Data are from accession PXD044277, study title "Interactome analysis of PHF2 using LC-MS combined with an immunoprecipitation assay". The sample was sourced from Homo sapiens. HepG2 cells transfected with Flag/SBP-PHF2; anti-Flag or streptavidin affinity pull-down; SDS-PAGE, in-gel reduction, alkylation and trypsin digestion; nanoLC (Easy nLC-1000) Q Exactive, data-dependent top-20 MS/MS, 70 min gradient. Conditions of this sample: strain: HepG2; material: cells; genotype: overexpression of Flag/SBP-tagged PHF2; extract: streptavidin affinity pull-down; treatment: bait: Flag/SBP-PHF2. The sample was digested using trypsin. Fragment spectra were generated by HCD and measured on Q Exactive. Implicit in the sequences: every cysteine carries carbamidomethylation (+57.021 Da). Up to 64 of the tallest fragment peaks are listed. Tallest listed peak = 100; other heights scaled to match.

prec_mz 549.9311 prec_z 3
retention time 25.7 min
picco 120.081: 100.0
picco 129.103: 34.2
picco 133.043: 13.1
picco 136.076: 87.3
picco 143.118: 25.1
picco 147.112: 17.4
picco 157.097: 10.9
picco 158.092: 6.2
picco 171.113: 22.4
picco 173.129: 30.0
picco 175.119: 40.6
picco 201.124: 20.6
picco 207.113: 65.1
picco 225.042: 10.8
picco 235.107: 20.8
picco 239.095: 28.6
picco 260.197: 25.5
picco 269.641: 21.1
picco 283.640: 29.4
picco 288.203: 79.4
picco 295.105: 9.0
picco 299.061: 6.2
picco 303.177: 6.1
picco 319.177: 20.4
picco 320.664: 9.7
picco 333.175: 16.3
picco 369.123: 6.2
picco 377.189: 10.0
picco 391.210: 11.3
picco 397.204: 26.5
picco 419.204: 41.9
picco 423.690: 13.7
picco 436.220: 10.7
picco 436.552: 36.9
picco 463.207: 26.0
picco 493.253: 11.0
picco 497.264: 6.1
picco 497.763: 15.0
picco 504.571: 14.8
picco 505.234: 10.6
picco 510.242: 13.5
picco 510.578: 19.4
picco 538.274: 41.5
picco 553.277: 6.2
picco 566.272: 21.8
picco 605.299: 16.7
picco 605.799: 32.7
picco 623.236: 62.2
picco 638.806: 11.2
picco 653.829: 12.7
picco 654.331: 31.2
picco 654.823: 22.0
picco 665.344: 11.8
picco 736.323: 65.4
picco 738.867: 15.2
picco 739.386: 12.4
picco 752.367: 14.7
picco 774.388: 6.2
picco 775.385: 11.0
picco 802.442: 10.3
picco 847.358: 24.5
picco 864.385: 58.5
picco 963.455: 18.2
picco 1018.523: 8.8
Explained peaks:
- 175.12: y1
- 303.18: y2
- 463.21: y3
- 623.24: y4
- 736.32: y5
- 864.39: y6
- 963.46: y7
- 158.09: y1-NH3
- 847.36: y6-NH3
- 120.08: imm. F
- 133.04: imm. C(cam)
What it could be:
- K[Glutaryl]GTHFVQLCCQR (confidence 75%)